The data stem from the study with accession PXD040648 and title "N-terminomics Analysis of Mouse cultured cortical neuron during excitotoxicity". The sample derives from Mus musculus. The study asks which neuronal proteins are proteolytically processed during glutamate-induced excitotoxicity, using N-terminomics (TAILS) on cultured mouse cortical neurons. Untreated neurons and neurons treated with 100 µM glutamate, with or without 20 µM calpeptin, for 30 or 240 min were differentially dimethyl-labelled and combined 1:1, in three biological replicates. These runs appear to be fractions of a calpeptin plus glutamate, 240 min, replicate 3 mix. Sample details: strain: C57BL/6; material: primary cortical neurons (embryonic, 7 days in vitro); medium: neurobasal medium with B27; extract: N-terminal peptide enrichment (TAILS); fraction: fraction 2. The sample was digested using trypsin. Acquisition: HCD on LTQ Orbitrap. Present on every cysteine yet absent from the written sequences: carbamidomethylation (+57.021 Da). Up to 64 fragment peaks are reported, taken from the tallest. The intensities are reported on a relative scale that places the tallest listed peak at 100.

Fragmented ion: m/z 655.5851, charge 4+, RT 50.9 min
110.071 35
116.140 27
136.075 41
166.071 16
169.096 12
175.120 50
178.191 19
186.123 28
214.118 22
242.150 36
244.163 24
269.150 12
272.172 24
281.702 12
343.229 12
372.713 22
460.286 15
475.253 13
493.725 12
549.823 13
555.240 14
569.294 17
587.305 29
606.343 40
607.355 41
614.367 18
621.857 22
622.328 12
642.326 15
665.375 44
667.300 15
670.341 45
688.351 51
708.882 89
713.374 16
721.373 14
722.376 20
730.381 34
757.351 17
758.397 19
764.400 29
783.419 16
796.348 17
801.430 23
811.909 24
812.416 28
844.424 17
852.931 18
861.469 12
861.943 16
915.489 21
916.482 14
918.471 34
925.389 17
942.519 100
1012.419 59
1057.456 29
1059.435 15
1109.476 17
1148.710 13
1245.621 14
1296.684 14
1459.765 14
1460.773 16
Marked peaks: y1 175.120; y8 942.519; y9++ 549.823; y11++ 621.857; y12++ 665.375; y13++ 708.882; y15++ 852.931; y22++ 1245.621; b5 587.305; b6 688.351; b7 801.430; b8 915.489; y14-NH3++ 764.400; y15-NH3++ 844.424; b2-NH3 269.150; b5-H2O 569.294; b6-H2O 670.341; b7-H2O 783.419
Hits: {"EK[+28.0313]ETATLNCQSSGSK[+28.0313]PAAQLTWR": "probable"}
PTMs: dimethylation on K2 and dimethylation on K15; Elemental formula: C111H183N33O38S; Theoretical neutral mass: 2618.3122 Da; Precursor mass error: -0.4 ppm; Share of listed intensity explained: 38%; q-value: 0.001; Protein: Cell adhesion molecule 3 (Cadm3, Q99N28); Organism: Mus musculus